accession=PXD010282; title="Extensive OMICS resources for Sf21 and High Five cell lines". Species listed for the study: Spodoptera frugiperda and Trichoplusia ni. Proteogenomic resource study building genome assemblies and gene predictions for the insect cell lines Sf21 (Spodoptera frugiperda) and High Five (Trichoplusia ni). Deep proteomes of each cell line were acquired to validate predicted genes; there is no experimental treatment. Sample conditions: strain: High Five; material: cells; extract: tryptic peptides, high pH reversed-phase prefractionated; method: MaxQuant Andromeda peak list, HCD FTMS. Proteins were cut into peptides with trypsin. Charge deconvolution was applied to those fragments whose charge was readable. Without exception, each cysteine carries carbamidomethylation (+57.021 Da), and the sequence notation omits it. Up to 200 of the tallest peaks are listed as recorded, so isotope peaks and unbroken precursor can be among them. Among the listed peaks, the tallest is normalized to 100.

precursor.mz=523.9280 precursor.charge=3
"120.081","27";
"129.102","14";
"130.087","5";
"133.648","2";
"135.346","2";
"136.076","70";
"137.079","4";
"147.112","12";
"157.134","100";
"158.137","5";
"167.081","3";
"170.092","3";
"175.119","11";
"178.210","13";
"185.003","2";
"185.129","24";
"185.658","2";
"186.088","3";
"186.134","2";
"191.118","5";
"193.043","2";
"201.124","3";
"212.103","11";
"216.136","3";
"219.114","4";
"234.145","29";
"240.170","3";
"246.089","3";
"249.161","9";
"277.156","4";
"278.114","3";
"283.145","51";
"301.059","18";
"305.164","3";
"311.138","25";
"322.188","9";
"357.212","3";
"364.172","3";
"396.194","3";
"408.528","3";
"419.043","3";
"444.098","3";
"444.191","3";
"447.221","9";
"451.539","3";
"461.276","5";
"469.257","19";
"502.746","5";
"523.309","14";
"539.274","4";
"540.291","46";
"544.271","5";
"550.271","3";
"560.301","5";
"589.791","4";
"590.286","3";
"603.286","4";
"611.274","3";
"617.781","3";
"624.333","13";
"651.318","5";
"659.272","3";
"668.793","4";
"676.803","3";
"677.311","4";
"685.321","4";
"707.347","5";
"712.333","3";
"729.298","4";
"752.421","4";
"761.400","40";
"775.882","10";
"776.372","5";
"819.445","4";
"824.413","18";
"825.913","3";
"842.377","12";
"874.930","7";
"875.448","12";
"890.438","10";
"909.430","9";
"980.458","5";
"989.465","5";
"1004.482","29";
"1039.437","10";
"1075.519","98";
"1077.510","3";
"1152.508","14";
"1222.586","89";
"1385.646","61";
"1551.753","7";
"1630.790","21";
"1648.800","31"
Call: ALYFANEHYNISK
Estimated probability: 0.99
Mods: none; Elemental formula: C73H104N18O21; Calculated mass: 1568.7623 Da; Intensity explained: 63%; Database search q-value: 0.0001; Precursor neutral mass: 1568.762 Da; Order not fixed by the main ion series: A1-L2, N10-I11
Peak labels: 120.081 immonium F, 129.102 y1-H2O, 130.087 y1-NH3, 136.076 immonium Y, 137.079 immonium Y iso1, 147.112 y1, 157.134 a2, 158.137 a2 iso1, 185.129 b2, 186.088 int. AN, 186.134 b2 iso1, 191.118 int. FA-CO, 201.124 int. IS, 216.136 y2-H2O, 219.114 int. FA, 234.145 y2, 249.161 int. LY-CO, 277.156 int. LY, 278.114 int. YN, 283.145 int. YF-CO, 311.138 int. YF, 461.276 y4, 502.746 y8^2, 603.286 y10-NH3^2, 624.333 y5, 712.333 b12^2, 761.400 y6, 890.438 y7, 1004.482 y8, 1075.519 y9, 1222.586 y10, 1385.646 y11